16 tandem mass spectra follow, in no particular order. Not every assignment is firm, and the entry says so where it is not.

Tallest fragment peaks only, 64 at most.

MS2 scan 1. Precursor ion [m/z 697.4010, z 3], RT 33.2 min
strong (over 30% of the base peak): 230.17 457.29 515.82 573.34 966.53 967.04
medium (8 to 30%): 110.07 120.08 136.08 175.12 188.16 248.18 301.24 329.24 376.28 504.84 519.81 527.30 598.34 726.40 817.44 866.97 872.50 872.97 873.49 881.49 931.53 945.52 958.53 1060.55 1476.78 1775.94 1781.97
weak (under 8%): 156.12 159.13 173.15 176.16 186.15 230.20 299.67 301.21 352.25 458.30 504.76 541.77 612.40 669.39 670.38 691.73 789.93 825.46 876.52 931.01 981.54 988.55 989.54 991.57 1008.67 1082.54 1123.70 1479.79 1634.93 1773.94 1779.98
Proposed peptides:
1) (+229.16)-VQPYLDDFQK(+229.16)K(+229.16) and a sodium ion in place of a proton (+21.982 Da), position not fixed by the fragments [high]
Matched peaks: 120.08: Imm-F, 136.08: Imm-Y, 230.17: intact tag, 301.24: a(1)+, 329.24: b(1)+, 376.28: y(1)+, 457.29: b(2)+, 504.84: y(4)++, 691.73: prec-NH3+++, 817.44: y(9)++, 872.50: y(10)-H2O++, 872.97: y(10)-NH3++, 881.49: y(10)++, 1008.67: y(4)+, 1082.54: b(7)+, 1123.70: y(5)+

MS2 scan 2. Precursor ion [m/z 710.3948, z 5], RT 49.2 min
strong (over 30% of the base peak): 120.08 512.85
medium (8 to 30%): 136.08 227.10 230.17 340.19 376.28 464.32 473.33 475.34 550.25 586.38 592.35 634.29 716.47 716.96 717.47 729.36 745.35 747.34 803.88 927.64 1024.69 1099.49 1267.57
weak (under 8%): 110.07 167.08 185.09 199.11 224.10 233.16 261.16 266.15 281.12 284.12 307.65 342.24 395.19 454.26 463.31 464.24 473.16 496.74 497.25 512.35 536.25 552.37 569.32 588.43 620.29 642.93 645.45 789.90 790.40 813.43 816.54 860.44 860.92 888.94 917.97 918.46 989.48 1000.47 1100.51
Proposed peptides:
1) (+229.16)-THTC(+57.02)P(+15.99)PC(+57.02)PAPELLGGPSVFLFPPK(+229.16)PK(+229.16) [very low]
2) (+229.16)-THTC(+57.02)PP(+15.99)C(+57.02)PAPELLGGPSVFLFPPK(+229.16)PK(+229.16) [very low]
Localization is not certain.
Matched peaks for the leading candidate: 110.07: Imm-H, 120.08: Imm-F, 167.08: internal PS-H2O, 185.09: internal PS, 199.11: internal PE-CO, 227.10: internal PE, 230.17: intact tag, 233.16: internal FL-CO, 261.16: internal FL, 266.15: internal PAP, 340.19: internal PEL, 342.24: y(5)+++, 376.28: y(1)+, 395.19: internal PAPE, 464.32: y(4)++, 473.33: y(2)+, 512.85: y(5)++, 550.25: b(7)++, 552.37: internal PPK(+229.16), 569.32: b(3)+, 586.38: y(6)++, 634.29: b(9)++, 642.93: y(7)++, 716.47: y(8)++, 729.36: b(4)+, 747.34: b(11)++, 803.88: b(12)++, 860.44: b(13)++, 888.94: b(14)++, 927.64: y(4)+, 1000.47: b(17)-H2O++, 1024.69: y(5)+, 1099.49: b(7)+, 1267.57: b(9)+

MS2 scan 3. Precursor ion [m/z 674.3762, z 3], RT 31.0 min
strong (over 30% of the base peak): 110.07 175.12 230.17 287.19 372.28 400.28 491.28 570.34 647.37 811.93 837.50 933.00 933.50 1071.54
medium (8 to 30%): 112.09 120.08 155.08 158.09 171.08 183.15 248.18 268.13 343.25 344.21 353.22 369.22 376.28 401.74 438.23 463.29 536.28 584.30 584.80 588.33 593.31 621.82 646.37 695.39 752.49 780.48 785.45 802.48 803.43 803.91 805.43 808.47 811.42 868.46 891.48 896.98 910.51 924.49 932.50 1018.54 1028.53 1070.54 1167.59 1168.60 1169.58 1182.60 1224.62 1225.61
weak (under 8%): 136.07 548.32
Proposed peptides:
1) (+229.16)-GLP(+15.99)GPLGPP(+15.99)GDRGPIGFR [moderate]
Matched peaks: 112.09: Imm-R-NH3, 120.08: Imm-F, 158.09: y(1)-NH3+, 175.12: y(1)+, 230.17: intact tag, 268.13: internal P(+15.99)GP, 287.19: b(1)+, 372.28: a(2)+, 400.28: b(2)+, 401.74: y(7)++, 438.23: internal P(+15.99)GPLG, 570.34: b(4)+, 584.30: y(11)-NH3++, 646.37: y(6)+, 752.49: a(6)+, 780.48: b(6)+, 785.45: y(7)-NH3+, 811.42: y(16)++, 837.50: b(7)+, 1070.54: y(10)-NH3+, 1071.54: y(10)-NH3+ M+1, 1167.59: y(11)-NH3+, 1224.62: y(12)-NH3+

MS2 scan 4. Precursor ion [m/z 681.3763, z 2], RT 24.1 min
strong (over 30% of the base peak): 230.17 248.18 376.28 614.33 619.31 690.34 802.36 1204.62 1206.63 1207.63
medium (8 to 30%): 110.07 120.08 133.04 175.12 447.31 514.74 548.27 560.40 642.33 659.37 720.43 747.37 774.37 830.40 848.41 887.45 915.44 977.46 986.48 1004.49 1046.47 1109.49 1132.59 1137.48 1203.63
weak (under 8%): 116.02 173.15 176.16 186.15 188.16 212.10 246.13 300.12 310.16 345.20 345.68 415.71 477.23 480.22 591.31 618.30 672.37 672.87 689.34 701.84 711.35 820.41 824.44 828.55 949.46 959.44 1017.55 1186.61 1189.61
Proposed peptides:
1) (+229.16)-DDT(-18.01)VC(+57.02)LAK(+229.16) [low]
2) (+229.16)-DD(-18.01)TVC(+57.02)LAK(+229.16) [very low]
Localization is not certain.
Matched peaks for the leading candidate: 133.04: Imm-C(cam), 230.17: intact tag, 345.20: b(1)+, 376.28: y(1)+, 447.31: y(2)+, 560.40: y(3)+, 614.33: a(4)+, 642.33: b(4)+, 672.37: prec-H2O++, 672.87: prec-H2O++ M+1, 720.43: y(4)+, 774.37: a(5)+, 802.36: b(5)+, 887.45: a(6)+, 915.44: b(6)+, 986.48: b(7)+, 1017.55: y(7)+

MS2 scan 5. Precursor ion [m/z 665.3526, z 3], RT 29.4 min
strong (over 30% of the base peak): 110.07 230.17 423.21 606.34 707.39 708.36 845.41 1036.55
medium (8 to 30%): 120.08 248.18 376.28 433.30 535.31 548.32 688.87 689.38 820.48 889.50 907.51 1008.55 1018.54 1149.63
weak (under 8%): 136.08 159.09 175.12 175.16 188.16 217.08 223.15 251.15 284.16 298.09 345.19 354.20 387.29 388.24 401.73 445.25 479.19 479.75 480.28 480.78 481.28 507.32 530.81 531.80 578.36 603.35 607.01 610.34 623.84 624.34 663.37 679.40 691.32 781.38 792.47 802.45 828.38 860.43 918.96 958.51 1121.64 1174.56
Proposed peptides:
1) (+229.16)-GTFATLSELHC(+57.02)D(+57.02)K(+229.16) [high]
Matched peaks: 110.07: Imm-H, 120.08: Imm-F, 217.08: internal SE, 223.15: internal LH-CO, 230.17: intact tag, 251.15: internal LH, 376.28: y(1)+, 388.24: b(2)+, 423.21: y(4)++, 479.75: y(5)++, 507.32: a(3)+, 535.31: b(3)+, 548.32: y(2)+, 606.34: b(4)+, 679.40: a(5)+, 689.38: b(5)-H2O+, 691.32: y(3)-NH3+, 707.39: b(5)+, 708.36: y(3)+, 820.48: b(6)+, 828.38: y(4)-NH3+, 845.41: y(4)+, 889.50: b(7)-H2O+, 907.51: b(7)+, 1008.55: a(8)+, 1018.54: b(8)-H2O+, 1036.55: b(8)+, 1121.64: a(9)+, 1149.63: b(9)+, 1174.56: y(7)+

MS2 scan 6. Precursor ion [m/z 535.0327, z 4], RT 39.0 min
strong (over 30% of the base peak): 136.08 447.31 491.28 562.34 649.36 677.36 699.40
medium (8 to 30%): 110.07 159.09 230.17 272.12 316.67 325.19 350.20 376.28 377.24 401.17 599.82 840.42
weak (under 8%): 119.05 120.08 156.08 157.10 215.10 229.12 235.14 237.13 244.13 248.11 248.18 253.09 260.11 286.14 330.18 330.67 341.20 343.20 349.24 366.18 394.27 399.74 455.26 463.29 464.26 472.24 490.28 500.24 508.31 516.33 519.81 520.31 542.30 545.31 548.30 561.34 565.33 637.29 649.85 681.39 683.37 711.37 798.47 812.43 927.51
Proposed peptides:
1) (+229.16)-FNWYVDGVEVHN(+0.98)AK(+229.16) [very high]
Matched peaks: 110.07: Imm-H, 120.08: Imm-F, 136.08: Imm-Y, 157.10: internal GV, 159.09: Imm-W, 215.10: internal VD, 229.12: internal VE, 230.17: intact tag, 237.13: internal VH, 253.09: internal HN(+0.98), 272.12: internal VDG, 286.14: internal GVE, 349.24: a(1)+, 350.20: y(4)++, 366.18: internal EVH, 376.28: y(1)+, 377.24: b(1)+, 399.74: y(5)++, 401.17: internal DGVE, 447.31: y(2)+, 463.29: a(2)+, 464.26: y(6)++, 491.28: b(2)+, 542.30: y(8)++, 545.31: y(3)-NH3+, 562.34: y(3)+, 599.82: y(9)++, 677.36: b(3)+, 681.39: y(4)-H2O+, 699.40: y(4)+, 798.47: y(5)+, 812.43: a(4)+, 840.42: b(4)+, 927.51: y(6)+

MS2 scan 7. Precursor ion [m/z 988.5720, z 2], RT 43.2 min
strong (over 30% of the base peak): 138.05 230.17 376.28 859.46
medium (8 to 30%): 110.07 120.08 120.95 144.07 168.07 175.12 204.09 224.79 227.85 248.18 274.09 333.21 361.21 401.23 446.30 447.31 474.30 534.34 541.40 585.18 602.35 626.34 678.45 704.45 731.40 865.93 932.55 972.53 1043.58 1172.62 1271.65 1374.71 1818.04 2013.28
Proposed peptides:
1) (+229.16)-MLQEQLAEVAVSAK(+229.16) as its M+1 isotope [very high]
Matched peaks: 230.17: intact tag, 333.21: a(1)+, 361.21: b(1)+, 376.28: y(1)+, 446.30: a(2)+, 447.31: y(2)+, 474.30: b(2)+, 534.34: y(3)+, 602.35: b(3)+, 704.45: y(5)+, 731.40: b(4)+, 859.46: b(5)+, 932.55: y(7)+, 972.53: b(6)+, 1043.58: b(7)+, 1172.62: b(8)+

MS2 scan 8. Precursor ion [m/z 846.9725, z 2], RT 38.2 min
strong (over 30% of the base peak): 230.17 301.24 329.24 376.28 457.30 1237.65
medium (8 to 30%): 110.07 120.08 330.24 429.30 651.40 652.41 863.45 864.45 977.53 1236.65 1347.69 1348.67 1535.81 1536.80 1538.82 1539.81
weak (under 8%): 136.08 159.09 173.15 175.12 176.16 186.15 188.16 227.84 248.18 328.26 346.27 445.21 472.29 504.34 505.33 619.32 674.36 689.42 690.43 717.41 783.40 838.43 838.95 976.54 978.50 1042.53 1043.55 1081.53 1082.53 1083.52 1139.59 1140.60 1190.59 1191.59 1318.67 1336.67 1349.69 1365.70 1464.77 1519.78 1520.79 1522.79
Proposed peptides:
1) (+229.16)-VQPYLD(-18.01)DFQK(+229.16) [low]
2) (+229.16)-VQPYLDD(-18.01)FQK(+229.16) [low]
Localization is not certain.
Matched peaks for the leading candidate: 120.08: Imm-F, 136.08: Imm-Y, 230.17: intact tag, 301.24: a(1)+, 329.24: b(1)+, 376.28: y(1)+, 429.30: a(2)+, 457.30: b(2)+, 504.34: y(2)+, 651.40: y(3)+, 689.42: a(4)+, 717.41: b(4)+, 863.45: y(5)+, 976.54: y(6)+, 1042.53: b(7)+, 1139.59: y(7)+, 1236.65: y(8)+, 1347.69: y(9)-NH3+

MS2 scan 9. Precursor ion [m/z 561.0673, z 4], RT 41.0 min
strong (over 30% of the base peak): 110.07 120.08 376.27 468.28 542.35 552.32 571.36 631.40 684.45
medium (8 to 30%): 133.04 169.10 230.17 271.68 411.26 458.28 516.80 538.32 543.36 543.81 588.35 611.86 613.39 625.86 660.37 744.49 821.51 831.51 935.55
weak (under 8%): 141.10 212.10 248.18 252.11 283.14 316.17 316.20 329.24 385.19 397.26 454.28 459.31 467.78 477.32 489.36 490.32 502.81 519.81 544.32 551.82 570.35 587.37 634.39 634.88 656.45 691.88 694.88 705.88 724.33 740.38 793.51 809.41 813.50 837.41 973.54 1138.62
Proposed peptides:
1) (+229.16)-VELLHNPAFC(+57.02)SLAT(-18.01)TK(+229.16) [low]
2) (+229.16)-VELLHNPAFC(+57.02)SLATT(-18.01)K(+229.16) [very low]
Localization is not certain.
Matched peaks for the leading candidate: 110.07: Imm-H, 120.08: Imm-F, 133.04: Imm-C(cam), 141.10: internal PA-CO, 169.10: internal PA, 212.10: internal NP, 230.17: intact tag, 252.11: internal HN, 271.68: y(3)-H2O++, 283.14: internal NPA, 316.17: internal PAF, 316.20: y(4)++, 329.24: b(1)+, 376.27: y(1)+, 411.26: b(5)++, 458.28: b(2)+, 468.28: b(6)++, 477.32: y(2)+, 516.80: b(7)++, 542.35: y(3)-H2O+, 543.81: b(8)-NH3++, 552.32: b(8)++, 571.36: b(3)+, 613.39: y(4)-H2O+, 625.86: b(9)++, 631.40: y(4)+, 656.45: a(4)+, 684.45: b(4)+, 705.88: b(10)++, 740.38: b(11)-H2O++, 793.51: a(5)+, 813.50: y(6)-H2O+, 821.51: b(5)+, 831.51: y(6)+, 935.55: b(6)+, 973.54: y(7)-H2O+, 1138.62: y(8)+

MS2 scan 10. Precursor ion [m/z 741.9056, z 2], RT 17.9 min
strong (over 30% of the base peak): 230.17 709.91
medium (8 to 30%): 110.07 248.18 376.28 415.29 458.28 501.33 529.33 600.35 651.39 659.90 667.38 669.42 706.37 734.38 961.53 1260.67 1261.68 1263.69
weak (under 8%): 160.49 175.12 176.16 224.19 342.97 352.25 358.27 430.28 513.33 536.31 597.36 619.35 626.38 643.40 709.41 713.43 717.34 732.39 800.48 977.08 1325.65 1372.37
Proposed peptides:
1) (+229.16)-K(+100.02)AALSM(+15.99)C(+57.02)K(+229.16) [high]
Matched peaks: 230.17: intact tag, 376.28: y(1)+, 430.28: a(1)+, 458.28: b(1)+, 501.33: a(2)+, 529.33: b(2)+, 536.31: y(2)+, 600.35: b(3)+, 706.37: y(4)-CH4SO+, 709.91: prec-CH4SO++, 713.43: b(4)+, 800.48: b(5)+, 961.53: y(7)-CH4SO+

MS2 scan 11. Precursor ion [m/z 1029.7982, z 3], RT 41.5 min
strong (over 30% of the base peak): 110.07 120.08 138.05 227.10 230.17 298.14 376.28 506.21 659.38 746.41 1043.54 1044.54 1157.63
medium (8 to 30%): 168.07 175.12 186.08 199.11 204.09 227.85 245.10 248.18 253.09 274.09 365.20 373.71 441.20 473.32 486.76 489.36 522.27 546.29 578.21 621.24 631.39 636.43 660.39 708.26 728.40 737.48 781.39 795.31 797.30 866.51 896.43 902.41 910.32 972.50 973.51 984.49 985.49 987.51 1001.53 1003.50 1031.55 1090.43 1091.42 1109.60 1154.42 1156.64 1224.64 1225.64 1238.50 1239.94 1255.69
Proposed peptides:
1) (+229.16)-GVC(+57.02)ISPEAIVTADGADFPM(+15.99)DSSN(+0.98)GNC(+57.02)R as its M+1 isotope [high]
Matched peaks: 120.08: Imm-F, 175.12: y(1)+, 230.17: intact tag, 245.10: y(4)-NH3++, 298.14: internal PEA, 506.21: y(4)+, 546.29: b(3)+, 621.24: y(5)+, 659.38: b(4)+, 708.26: y(6)+, 728.40: b(5)-H2O+, 746.41: b(5)+, 795.31: y(7)+, 910.32: y(8)+, 972.50: b(7)+, 973.51: b(7)+ M+1, 1043.54: b(8)+, 1044.54: b(8)+ M+1, 1154.42: y(10)+, 1156.64: b(9)+, 1157.63: b(9)+ M+1, 1255.69: b(10)+

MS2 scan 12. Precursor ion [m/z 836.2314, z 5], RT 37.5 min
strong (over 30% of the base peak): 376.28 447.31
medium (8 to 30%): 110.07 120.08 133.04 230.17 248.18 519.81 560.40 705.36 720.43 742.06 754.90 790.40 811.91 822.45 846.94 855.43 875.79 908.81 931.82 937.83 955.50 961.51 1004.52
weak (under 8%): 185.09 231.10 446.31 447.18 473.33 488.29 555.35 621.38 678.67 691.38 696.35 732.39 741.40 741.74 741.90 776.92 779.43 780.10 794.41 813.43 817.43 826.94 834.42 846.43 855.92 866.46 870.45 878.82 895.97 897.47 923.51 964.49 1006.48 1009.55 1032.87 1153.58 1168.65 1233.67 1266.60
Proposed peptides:
1) (+229.16)-LK(+229.16)C(+57.02)DEW(+31.99)SVNSVGK(+229.16)IEC(+57.02)VSAETTEDC(+57.02)IAK(+229.16) [high]
Matched peaks: 133.04: Imm-C(cam), 230.17: intact tag, 231.10: internal ET, 376.28: y(1)+, 447.31: y(2)+, 488.29: b(4)++, 560.40: y(3)+, 696.35: b(7)-H2O++, 705.36: b(7)++, 720.43: y(4)+, 741.74: b(13)+++, 742.06: b(13)+++ M+1, 754.90: b(8)++, 779.43: b(14)+++, 790.40: y(17)+++, 811.91: b(9)++, 822.45: b(15)+++, 846.43: b(10)-H2O++, 846.94: b(10)-H2O++ M+1, 855.43: b(10)++, 875.79: b(16)+++, 895.97: b(11)-H2O++, 908.81: b(17)+++, 937.83: b(18)+++, 961.51: b(19)+++, 964.49: y(6)+, 1004.52: b(20)+++, 1168.65: b(14)++

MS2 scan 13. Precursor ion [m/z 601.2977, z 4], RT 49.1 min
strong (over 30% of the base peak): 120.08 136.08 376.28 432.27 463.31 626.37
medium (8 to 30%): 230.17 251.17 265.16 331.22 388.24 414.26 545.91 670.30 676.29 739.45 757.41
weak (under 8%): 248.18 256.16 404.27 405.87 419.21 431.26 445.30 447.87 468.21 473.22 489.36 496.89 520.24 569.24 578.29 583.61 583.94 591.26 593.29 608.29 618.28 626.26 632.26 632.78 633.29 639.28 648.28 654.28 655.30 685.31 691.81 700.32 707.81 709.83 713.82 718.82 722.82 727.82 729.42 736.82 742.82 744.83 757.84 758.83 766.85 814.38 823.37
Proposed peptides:
1) (+229.16)-TTPPMLDSDGSFFLYSK(+229.16) + a calcium ion in place of two protons (+37.947 Da) (site open) [high]
Matched peaks: 120.08: Imm-F, 136.08: Imm-Y, 230.17: intact tag, 331.22: b(1)+, 376.28: y(1)+, 404.27: a(2)+, 414.26: b(2)-H2O+, 432.27: b(2)+, 445.30: y(2)-H2O+, 463.31: y(2)+, 626.37: b(4)+, 700.32: y(10)-H2O++, 729.42: a(5)+, 739.45: y(4)+, 757.41: b(5)+, 757.84: y(11)-H2O++, 814.38: y(12)-H2O++

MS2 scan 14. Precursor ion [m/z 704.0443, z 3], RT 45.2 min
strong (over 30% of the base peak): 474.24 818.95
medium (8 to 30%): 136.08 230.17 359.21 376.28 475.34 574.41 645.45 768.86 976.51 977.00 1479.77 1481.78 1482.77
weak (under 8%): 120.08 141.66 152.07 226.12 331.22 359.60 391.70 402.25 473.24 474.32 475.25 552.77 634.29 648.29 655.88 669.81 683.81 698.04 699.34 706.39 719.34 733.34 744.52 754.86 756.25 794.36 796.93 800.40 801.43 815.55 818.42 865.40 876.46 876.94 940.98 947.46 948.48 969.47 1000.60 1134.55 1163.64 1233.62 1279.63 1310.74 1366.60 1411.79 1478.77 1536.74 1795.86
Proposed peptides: unknown

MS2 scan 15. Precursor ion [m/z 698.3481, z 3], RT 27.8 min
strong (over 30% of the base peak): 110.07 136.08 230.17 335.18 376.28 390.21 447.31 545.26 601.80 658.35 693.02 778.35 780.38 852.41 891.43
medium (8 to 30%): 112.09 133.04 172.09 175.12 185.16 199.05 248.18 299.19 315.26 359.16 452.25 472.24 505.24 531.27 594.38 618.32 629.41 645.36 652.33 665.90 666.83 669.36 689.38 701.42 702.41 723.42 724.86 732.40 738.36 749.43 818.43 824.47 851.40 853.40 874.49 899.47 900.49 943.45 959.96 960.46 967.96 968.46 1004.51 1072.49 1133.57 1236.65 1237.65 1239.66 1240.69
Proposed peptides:
1) (+229.16)-AD(-18.01)RDQYELLC(+57.02)LDNTR [low]
2) (+229.16)-ADRD(-18.01)QYELLC(+57.02)LDNTR [low]
Localization is not certain.
Matched peaks for the leading candidate: 112.09: Imm-R-NH3, 133.04: Imm-C(cam), 136.08: Imm-Y, 175.12: y(1)+, 230.17: intact tag, 335.18: b(4)++, 390.21: y(3)+, 472.24: b(6)-NH3++, 505.24: y(4)+, 545.26: b(7)++, 601.80: b(8)++, 618.32: y(5)+, 652.33: b(4)-NH3+, 658.35: b(9)++, 669.36: b(4)+, 738.36: b(10)++, 778.35: y(6)+, 780.38: b(5)-NH3+, 852.41: b(12)++, 891.43: y(7)+, 943.45: b(6)-NH3+, 959.96: b(14)++, 960.46: b(6)+, 1004.51: y(8)+, 1072.49: b(7)-NH3+, 1133.57: y(9)+

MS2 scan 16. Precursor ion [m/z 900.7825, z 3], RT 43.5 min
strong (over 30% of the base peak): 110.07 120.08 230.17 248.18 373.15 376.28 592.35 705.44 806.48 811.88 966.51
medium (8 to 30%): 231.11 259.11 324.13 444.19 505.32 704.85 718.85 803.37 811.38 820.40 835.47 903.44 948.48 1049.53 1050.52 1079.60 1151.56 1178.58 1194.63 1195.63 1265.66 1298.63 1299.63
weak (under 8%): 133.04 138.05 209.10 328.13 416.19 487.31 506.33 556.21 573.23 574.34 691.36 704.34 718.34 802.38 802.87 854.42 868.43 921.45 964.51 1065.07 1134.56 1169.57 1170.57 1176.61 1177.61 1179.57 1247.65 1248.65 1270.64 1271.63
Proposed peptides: none found

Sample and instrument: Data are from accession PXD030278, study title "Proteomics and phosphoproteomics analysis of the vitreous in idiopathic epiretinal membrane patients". Sample organism: Homo sapiens. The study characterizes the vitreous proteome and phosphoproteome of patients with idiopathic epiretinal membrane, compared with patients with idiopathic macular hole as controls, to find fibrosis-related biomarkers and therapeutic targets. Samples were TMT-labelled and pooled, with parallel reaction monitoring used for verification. Experimental condition: material: vitreous humor. For digestion, trypsin was used. Instrument: Orbitrap Exploris 480, HCD.